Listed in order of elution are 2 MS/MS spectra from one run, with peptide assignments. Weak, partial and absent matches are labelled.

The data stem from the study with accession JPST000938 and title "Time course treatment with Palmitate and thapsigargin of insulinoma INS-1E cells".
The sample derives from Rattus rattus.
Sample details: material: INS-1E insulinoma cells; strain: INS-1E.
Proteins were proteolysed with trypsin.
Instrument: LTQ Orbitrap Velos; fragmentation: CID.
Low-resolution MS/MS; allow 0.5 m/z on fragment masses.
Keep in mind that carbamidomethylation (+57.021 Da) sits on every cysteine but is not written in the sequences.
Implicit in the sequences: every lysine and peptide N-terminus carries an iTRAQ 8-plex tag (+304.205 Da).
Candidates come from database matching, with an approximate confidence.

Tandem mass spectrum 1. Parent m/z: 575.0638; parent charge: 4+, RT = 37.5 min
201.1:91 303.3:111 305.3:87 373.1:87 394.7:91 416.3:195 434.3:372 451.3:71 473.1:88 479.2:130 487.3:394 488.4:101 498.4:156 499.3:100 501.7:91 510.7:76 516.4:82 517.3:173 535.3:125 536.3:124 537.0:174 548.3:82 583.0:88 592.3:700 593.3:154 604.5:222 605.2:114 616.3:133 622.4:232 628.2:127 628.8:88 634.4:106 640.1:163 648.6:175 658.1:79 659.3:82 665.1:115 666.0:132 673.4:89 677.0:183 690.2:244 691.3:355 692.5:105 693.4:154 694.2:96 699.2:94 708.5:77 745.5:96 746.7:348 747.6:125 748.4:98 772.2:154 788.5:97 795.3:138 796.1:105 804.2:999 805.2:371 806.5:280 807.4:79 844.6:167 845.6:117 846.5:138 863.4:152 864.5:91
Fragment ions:
- y2, 303.3
- y3, 416.3
- y4, 487.3
- y5, 634.4
- y6, 748.4
- y7, 863.4
- y8++, 648.6
- y9++, 699.2
- y11++, 804.2
- b1, 434.3
- b2, 535.3
- b3, 592.3
- b4, 691.3
- b5, 788.5
- b6++, 451.3
- y10-H2O++, 746.7
- b2-H2O, 517.3
- b4-H2O, 673.4
- y4 M+1, 488.4
- b3 M+1, 593.3
- b4 M+1, 692.5
- y7 M+1, 864.5
Potential peptides:
* ETGVD(-18.01)LTKDNM(+15.99)ALQR (65%)
* ETGVDLT(-18.01)KDNM(+15.99)ALQR (20%)
The doubt is over which residue is modified.

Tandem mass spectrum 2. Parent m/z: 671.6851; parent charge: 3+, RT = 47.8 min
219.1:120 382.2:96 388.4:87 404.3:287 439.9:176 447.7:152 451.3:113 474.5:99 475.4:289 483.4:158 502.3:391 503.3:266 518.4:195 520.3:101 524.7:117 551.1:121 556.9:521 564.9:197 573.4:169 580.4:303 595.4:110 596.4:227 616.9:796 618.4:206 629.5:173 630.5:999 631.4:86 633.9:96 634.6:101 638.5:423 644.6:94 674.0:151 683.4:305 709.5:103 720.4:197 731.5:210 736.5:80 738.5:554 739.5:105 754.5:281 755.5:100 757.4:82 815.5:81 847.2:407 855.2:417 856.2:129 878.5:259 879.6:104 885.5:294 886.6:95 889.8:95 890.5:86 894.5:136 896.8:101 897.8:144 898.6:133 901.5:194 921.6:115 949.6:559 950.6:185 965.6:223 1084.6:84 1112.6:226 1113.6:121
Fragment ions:
- y2, 580.4
- y4, 738.5
- y5, 885.5
- y6++, 524.7
- b1, 404.3
- b3, 618.4
- b4, 731.5
- b5, 894.5
- b6, 965.6
- b6++, 483.4
- b7++, 564.9
- b8++, 638.5
- b9++, 674.0
- b6-H2O++, 474.5
- b8-H2O++, 629.5
- a2, 475.4
- y4 M+1, 739.5
- y5 M+1, 886.6
Potential peptides:
* VVDLM(+31.99)AYM(+15.99)ASKE (90%)
Precursor error: -4.2 ppm
Matched intensity: 30%